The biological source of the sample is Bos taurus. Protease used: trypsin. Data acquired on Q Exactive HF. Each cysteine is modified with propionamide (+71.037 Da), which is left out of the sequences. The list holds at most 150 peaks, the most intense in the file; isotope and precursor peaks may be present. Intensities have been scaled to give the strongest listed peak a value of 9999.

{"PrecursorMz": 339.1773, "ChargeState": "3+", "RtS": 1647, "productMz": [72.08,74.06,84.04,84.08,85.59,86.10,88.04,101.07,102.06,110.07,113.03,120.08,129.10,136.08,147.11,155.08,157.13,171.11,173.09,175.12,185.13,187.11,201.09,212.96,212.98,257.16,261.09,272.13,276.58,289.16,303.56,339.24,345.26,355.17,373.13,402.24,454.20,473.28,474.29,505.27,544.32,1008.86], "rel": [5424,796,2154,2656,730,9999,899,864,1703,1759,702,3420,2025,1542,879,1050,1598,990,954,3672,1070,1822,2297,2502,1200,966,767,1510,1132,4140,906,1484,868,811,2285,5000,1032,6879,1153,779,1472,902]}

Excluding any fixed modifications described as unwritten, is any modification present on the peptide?
Nope.

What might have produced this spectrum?
1. AEGDVAALNR	0.99

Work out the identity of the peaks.
175.12 = y1 +R, 289.16 = y2 +N, 402.24 = y3 +L, 473.28 = y4 +A, 544.32 = y5 +A, 201.09 = b2 +AE, 373.13 = b4 +GD, 272.13 = y2-NH3, 454.20 = b5-H2O, 173.09 = a2, 157.13 = AL-CO internal, 171.11 = VA internal, 185.13 = AL internal, 72.08 = imm V, 84.04 = imm E-H2O, 86.10 = imm L/I, 88.04 = imm D, 102.06 = imm E, 474.29 = y4 iso1

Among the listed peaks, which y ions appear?
y1, y2, y3, y4 and y5.

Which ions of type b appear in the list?
b2 and b4.